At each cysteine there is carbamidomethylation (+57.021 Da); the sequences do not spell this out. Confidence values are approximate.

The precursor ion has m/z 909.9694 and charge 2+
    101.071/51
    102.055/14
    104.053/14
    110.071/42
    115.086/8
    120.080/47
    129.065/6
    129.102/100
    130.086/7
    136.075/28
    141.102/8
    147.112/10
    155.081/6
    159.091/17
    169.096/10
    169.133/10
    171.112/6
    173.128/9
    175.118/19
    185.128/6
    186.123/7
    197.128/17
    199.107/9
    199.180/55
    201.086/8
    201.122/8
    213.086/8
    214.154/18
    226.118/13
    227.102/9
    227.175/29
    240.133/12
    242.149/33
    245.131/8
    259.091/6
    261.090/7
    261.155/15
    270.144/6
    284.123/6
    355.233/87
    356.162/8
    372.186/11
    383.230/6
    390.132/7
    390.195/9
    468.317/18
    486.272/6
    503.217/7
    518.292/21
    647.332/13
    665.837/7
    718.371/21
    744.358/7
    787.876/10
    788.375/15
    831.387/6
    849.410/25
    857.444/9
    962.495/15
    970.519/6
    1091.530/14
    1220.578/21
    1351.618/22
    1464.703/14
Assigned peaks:
  147.11 y1
  261.16 y2
  390.20 y3
  518.29 y4
  647.33 y5
  718.37 y6
  849.41 y7
  962.50 y8
  1091.53 y9
  1220.58 y10
  1351.62 y11
  1464.70 y12
  227.18 b2
  355.23 b3
  468.32 b4
  857.44 b7
  970.52 b8
  129.10 y1-18
  130.09 y1-17
  372.19 y3-18
  787.88 y13-18^2
  788.38 y13-17^2
  199.18 a2
  201.09 internal-AE
  214.15 internal-IQ-28
  242.15 internal-IQ
  245.13 internal-LM
  259.09 internal-EE
  261.09 internal-ME
  390.13 internal-MEE
  486.27 internal-IQLM
  503.22 internal-LMEE
  101.07 imm. Q
  102.06 imm. E
  104.05 imm. M
Possible peptides:
* LIQLMEEIMAEKENK (prob. 99%)
Mods: none; Molecular formula: C78H135N19O26S2; Calculated mass: 1817.9267 Da; Mass error: -1.4 ppm; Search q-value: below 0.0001; Organism: Homo sapiens; Precursor neutral mass: 1817.924 Da; Residues whose order the peaks leave open: none

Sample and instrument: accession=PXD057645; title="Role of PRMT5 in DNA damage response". The sample material stems from Homo sapiens. Enzyme: trypsin. Run on Orbitrap Exploris 240, fragmented with HCD.